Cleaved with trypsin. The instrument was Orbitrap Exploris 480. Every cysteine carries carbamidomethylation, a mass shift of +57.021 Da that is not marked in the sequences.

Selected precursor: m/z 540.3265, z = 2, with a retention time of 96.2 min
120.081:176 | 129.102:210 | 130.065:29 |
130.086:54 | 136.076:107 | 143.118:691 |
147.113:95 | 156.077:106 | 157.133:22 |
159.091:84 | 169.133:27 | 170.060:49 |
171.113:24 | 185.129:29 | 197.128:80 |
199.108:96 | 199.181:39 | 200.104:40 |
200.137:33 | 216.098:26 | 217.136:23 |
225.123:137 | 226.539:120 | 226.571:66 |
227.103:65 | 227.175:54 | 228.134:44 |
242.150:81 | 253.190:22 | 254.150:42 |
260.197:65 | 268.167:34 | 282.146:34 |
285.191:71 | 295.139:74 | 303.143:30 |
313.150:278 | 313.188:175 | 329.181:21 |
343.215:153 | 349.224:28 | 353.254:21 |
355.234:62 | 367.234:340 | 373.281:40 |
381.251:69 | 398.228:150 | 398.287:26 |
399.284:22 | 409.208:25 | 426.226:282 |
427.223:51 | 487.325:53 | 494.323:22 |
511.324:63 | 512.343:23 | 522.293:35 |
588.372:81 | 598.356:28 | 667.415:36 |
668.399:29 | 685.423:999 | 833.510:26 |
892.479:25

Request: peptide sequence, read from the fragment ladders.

The precursor ion (m/z 540.3265, charge 2+) has a neutral mass of 1078.638 Da.

The y ions, taken from the C-terminus, build up from water plus a proton (19.018):
y1 147.113: +128.095 = K
y2 260.197: +113.084 = L/I
y3 373.281: +113.084 = L/I
y4 487.325: +114.044 = N
y5 588.372: +101.047 = T
y6 685.423: +97.051 = P
Step from the final y ion to the whole peptide (MH+): 394.22 = residues not identified by this step

b series from the N-terminal end, starting value H+ (1.007):
b? 225.123: +224.116 = residues not identified by this step
b? 282.146: +57.023 = G

Given the precursor mass, the b ion at 282.146 and the y ion at 685.423 break bonds that are 113.08 apart: L/I

Combined: {224.116}GLPTNLLK. These steps give only the mass of each gap. L is written for L/I.

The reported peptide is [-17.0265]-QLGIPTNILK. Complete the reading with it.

[-17.0265]-QL weighs 224.116, for the gap of 224.116.
Peptide mass: 1078.639 Da (calculated).

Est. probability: 0.99
Peak labels: [(129.102, "y1-H2O"), (130.086, "y1-NH3"), (147.113, "y1"), (197.128, "a2"), (225.123, "b2"), (254.150, "a3"), (260.197, "y2"), (268.167, "int. GIP"), (282.146, "b3"), (295.139, "int. PTN-H2O"), (313.150, "int. PTN"), (329.181, "int. TNI"), (343.215, "y6^2+"), (373.281, "y3"), (381.251, "int. LGIP"), (487.325, "y4"), (588.372, "y5"), (667.415, "y6-H2O"), (668.399, "y6-NH3"), (685.423, "y6")]